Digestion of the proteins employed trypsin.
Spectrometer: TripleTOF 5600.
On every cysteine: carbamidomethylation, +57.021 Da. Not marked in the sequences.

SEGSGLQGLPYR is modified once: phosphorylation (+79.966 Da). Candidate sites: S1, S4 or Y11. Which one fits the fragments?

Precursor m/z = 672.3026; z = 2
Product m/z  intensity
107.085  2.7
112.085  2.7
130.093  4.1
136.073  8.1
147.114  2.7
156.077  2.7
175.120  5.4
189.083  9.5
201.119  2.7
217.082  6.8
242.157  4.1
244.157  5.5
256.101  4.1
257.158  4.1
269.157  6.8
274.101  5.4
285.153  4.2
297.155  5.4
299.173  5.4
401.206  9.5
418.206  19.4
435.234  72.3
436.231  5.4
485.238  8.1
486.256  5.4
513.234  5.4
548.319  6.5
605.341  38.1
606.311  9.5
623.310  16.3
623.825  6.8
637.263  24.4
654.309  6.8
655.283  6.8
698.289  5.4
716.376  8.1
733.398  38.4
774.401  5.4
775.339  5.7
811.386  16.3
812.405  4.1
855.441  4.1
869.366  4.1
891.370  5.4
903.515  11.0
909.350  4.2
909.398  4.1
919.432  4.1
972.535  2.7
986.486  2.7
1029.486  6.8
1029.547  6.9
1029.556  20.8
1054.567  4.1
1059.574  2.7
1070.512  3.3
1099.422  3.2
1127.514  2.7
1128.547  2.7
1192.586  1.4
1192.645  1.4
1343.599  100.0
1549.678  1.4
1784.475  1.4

The observation of b2 at 217.082, b3 at 274.101 and y9 at 1070.512 is consistent with S4 and inconsistent with S1. Putting the modification on S4 matches y3 at 435.234, y5 at 605.341 and y6 at 733.398; putting it on Y11 does not. S4 is the site: SEGS(ph)GLQGLPYR.

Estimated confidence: very strong
Explained peaks: 1343.599: prec; 435.234: y3; 733.398: y6; 605.341: y5; 418.206: y3-NH3; 623.310: prec-H3PO4++; 811.386: b9-H3PO4; 903.515: y8; 136.073: imm Y; 716.376: y6-NH3; 1029.547: y10-H3PO4; 217.082: b2; 548.319: y4; 513.234: b6-H3PO4; 175.120: y1; 274.101: b3; 299.173: int. GLQ; 891.370: b9-H2O; 1070.512: y9; 972.535: y9-H3PO4; 1127.514: y10